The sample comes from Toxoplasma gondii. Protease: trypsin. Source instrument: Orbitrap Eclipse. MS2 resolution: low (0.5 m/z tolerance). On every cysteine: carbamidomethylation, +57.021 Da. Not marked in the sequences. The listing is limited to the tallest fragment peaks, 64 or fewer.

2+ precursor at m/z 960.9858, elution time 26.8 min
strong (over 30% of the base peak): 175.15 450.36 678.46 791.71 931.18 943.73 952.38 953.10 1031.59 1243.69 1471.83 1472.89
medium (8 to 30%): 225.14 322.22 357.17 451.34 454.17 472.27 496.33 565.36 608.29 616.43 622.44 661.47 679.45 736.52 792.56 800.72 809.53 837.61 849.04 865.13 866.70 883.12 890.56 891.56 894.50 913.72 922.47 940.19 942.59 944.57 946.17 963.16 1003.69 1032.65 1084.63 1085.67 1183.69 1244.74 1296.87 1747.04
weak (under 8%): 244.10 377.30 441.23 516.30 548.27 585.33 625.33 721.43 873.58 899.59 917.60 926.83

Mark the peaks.
175.15	y1 +R
450.36	y3 +KF
565.36	y4 +D
678.46	y5 +I
890.56	y7 +PD
1084.63	y9 +GH
1183.69	y10 +V
1296.87	y11 +L
791.71	y13++ +RE
849.04	y14++ +D
917.60	y15++ +H
225.14	b2 +SH
496.33	b4 +DR
625.33	b5 +E
837.61	b7 +LV
894.50	b8 +G
1031.59	b9 +H
516.30	b9++
1243.69	b11 +PD
622.44	b11++
1471.83	b13 +ID
736.52	b13++
800.72	b14++ +K
1747.04	b15 +F
548.27	y4-NH3
661.47	y5-NH3
873.58	y7-NH3
608.29	b5-NH3
721.43	b6-NH3
809.53	a7
322.22	y2 or b3-H2O
952.38	parent-H2O++
451.34	y3 13C
679.45	y5 13C
891.56	y7 13C
1032.65	b9 13C
1085.67	y9 13C
1244.74	b11 13C
1472.89	b13 13C

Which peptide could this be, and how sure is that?
SHDRELVGHPDIDKFR
Est. probability: 99%
Alternatives: none close

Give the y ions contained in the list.
y1, y3, y4, y5, y7, y9, y10, y11, y13, y14 and y15.

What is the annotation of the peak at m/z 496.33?
m/z: 496.33 | Ion: b4 | Description: the first 4 residues (SHDR), charge 1+

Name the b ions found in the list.
b2, b4, b5, b7, b8, b9, b11, b13, b14 and b15.